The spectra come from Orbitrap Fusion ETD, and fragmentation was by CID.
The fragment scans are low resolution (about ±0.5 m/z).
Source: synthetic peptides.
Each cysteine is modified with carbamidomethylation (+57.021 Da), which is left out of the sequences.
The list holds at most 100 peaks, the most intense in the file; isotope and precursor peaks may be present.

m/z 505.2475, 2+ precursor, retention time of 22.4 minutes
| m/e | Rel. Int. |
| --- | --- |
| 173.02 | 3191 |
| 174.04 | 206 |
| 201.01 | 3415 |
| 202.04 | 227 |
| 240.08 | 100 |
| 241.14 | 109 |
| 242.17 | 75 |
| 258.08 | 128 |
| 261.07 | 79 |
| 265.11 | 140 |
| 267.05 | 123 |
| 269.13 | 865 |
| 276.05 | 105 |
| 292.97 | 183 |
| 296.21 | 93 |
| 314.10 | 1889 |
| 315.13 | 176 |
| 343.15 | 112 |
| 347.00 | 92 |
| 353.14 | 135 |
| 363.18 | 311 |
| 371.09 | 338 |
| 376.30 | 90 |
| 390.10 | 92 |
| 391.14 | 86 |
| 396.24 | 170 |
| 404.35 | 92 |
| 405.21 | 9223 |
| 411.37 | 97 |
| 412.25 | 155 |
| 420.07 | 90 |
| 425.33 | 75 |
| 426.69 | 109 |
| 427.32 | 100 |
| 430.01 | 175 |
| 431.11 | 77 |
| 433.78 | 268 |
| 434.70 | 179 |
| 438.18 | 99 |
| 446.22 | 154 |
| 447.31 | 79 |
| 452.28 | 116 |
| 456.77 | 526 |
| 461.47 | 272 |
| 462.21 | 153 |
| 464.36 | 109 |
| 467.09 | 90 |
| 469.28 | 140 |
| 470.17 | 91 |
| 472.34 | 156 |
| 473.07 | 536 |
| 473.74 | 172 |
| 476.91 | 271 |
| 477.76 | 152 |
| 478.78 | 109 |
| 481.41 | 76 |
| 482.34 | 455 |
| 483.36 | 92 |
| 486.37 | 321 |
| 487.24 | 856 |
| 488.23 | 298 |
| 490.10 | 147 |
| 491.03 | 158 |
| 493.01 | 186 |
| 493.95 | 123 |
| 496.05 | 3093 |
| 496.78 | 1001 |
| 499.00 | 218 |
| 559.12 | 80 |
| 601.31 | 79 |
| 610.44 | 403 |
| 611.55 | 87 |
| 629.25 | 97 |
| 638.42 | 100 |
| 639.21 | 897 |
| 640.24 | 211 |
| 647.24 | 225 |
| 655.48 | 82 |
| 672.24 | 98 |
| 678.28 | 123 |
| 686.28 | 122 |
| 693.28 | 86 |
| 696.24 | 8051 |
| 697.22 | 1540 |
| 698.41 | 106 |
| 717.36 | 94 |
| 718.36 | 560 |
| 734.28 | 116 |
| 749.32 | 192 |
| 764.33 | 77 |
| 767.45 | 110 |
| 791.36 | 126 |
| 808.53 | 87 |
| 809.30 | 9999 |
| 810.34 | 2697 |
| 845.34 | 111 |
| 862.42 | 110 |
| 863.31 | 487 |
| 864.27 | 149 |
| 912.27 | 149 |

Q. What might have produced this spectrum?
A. SLLGEM(+15.99)SEK
ID confidence: 99%

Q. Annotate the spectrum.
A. {"173.02": "a2", "201.01": "b2", "314.10": "b3", "363.18": "y3", "371.09": "b4", "405.21": "y7++", "482.34": "b5-H2O", "483.36": "b5-H2O isotope", "496.05": "prec-H2O++", "639.21": "y5", "640.24": "y5 isotope", "647.24": "b6", "696.24": "y6", "697.22": "y6 isotope", "809.30": "y7", "810.34": "y7 isotope", "863.31": "b8", "864.27": "b8 isotope"}

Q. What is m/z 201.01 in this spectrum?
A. What appears at m/z 201.01 is b2, namely the first 2 residues (SL), charge 1+.

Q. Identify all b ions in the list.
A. b2, b3, b4, b6 and b8.

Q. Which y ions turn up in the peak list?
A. y3, y5, y6 and y7.